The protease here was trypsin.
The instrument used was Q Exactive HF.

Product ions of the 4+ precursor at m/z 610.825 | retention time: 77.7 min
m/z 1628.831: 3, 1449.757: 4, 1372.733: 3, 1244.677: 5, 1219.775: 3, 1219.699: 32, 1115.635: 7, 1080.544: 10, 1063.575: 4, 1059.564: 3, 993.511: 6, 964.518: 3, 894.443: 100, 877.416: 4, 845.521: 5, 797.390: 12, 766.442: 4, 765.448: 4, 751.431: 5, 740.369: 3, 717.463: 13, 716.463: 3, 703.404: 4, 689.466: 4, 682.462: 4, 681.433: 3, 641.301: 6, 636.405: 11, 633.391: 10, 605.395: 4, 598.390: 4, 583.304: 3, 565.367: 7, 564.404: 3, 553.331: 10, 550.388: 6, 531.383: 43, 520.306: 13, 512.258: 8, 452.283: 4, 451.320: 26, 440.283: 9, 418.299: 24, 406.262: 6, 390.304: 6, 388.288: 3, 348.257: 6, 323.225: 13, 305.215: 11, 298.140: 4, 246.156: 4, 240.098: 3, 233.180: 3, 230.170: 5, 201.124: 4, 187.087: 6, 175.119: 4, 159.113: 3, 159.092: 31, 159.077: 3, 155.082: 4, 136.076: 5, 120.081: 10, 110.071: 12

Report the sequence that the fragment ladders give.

The precursor has m/z 610.825 and charge 4+, which gives a neutral mass of 2439.271 Da.

y ladder, read from the C-terminal end, beginning with water plus a proton (19.018):
y1 175.119: +156.101 = R
y2 246.156: +71.037 = A
y4 512.258: +266.102 = a gap (could be E + H, in either order)
y5 641.301: +129.043 = E
y6 740.369: +99.068 = V
y7 797.390: +57.021 = G
y8 894.443: +97.053 = P
y9 993.511: +99.068 = V
y10 1080.544: +87.033 = S
Mass difference, last y ion to MH+: 1359.73 = an unread stretch

The b series goes from the N-terminus, and its starting value is a proton (1.007):
b1 418.299: +417.292 = L/I with the terminal +304.21
b2 531.383: +113.084 = L/I
b3 717.463: +186.080 = W
b4 845.521: +128.058 = Q

b 845.521 plus y 1080.544 differs from the neutral mass plus two protons by 515.22 = an unread stretch

What the steps support is (+304.21)-LLWQ(515.22 Da)SVPGVE(266.102 Da)AR; they leave the rest open. L = Leu or Ile.

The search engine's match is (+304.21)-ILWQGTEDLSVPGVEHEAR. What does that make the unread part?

515.22 = GTEDL (calculated 515.223)
266.102 = HE (calculated 266.102)
Peptide mass: 2439.272 Da (calculated).

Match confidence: 0.99
Annotated peaks:
mz,ion
175.119,y1
246.156,y2
512.258,y4
641.301,y5
740.369,y6
797.390,y7
894.443,y8
993.511,y9
1080.544,y10
418.299,b1
531.383,b2
717.463,b3
845.521,b4
877.416,y8-17
390.304,a1
689.466,a3
155.082,PG internal
159.077,GT internal
201.124,LS internal
110.071,H immonium
159.092,W immonium
305.215,cleaved tag